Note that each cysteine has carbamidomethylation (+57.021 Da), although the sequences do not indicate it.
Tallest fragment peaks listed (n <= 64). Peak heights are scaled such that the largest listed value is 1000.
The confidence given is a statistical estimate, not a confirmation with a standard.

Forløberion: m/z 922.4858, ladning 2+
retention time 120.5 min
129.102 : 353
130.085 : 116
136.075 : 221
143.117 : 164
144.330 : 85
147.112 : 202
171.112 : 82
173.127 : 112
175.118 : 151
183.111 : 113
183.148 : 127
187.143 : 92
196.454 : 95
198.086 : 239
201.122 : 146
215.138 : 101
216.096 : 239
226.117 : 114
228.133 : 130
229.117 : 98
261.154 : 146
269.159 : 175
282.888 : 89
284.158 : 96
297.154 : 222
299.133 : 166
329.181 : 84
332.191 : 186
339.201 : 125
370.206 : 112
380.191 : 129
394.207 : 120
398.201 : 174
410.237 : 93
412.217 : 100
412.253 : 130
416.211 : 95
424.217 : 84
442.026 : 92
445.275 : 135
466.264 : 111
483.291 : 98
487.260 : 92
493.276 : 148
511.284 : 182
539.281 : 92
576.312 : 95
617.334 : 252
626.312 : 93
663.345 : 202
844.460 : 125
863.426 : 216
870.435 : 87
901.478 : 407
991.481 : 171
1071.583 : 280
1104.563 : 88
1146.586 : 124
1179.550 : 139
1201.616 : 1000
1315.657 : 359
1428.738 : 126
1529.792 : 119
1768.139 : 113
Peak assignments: 147.11 y1 +K, 261.15 y2 +N, 332.19 y3 +A, 445.28 y4 +L, 576.31 y5 +M, 663.35 y6 +S, 863.43 y8 +AE, 991.48 y9 +Q, 1104.56 y10 +L, 1201.62 y11 +P, 1315.66 y12 +N, 1428.74 y13 +L, 1529.79 y14 +T, 216.10 b3 +GGT, 416.21 b5 +VT, 129.10 y1-H2O, 130.09 y1-NH3, 198.09 b3-H2O, 297.15 b4-H2O, 398.20 b5-H2O, 511.28 b6-H2O, 626.31 b7-NH3, 173.13 int TV-CO, 183.11 int TV-H2O, 187.14 int TL-CO, 201.12 int TV, 215.14 int TL, 228.13 int LN, 329.18 int TLN, 339.20 int PLQ, 410.24 int PLQA, 539.28 int PLQAE
Suggested sequence: GGTVTLNPLQAESMLANK
Chance of being right: 0.99
Mods: none
Calculated mass: 1842.9509 Da
Explained intensity: 57%
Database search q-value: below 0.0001
From protein: Protein phosphatase 1 regulatory subunit 21 (PPP1R21, A0A671YQL8)
Protein's organism: Sparus aurata
Precursor neutral mass: 1842.957 Da
Order not shown by the fragments: G1-T3, A11-E12

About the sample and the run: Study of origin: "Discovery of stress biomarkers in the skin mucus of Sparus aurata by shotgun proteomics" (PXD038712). In terms of species, the sample is from Sparus aurata. The sample: material: skin mucus; treatment: repeated net-handling. enzyme=trypsin. Spectra from Q Exactive.